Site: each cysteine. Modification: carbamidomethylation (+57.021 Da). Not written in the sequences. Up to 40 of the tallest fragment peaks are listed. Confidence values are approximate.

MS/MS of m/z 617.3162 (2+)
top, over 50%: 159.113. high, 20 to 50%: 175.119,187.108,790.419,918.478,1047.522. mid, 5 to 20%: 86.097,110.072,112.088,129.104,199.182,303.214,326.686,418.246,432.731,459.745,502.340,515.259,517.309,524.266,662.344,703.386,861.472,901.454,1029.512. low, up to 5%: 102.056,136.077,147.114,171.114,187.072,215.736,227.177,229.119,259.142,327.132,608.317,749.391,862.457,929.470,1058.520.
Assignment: SVEGASWVDRK, 0.99
Formula: C53H84N16O18; Theoretical neutral mass: 1232.6149 Da; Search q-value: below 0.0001; Order taken from the database: S1-V2, G4-A5
Fragment matches:
159.113  a2
187.108  b2
1047.522  y9
918.478  y8
790.419  y6
303.214  y2
515.259  y9-H2O++
524.266  y9++
517.309  y4
703.386  y5
1029.512  y9-H2O
459.745  y8++
129.104  y1-H2O
418.246  y3
112.088  immonium R-NH3
901.454  y8-NH3
608.317  prec-H2O++
147.114  y1
102.056  immonium E
229.119  VE internal
187.072  EG internal

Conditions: The material is from Frankia alni ACN14a. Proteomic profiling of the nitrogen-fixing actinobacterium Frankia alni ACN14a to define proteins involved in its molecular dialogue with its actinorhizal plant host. Recorded for this sample: strain: ACN14a. Proteins were cut into peptides with trypsin. Mass spectrometer: Q Exactive.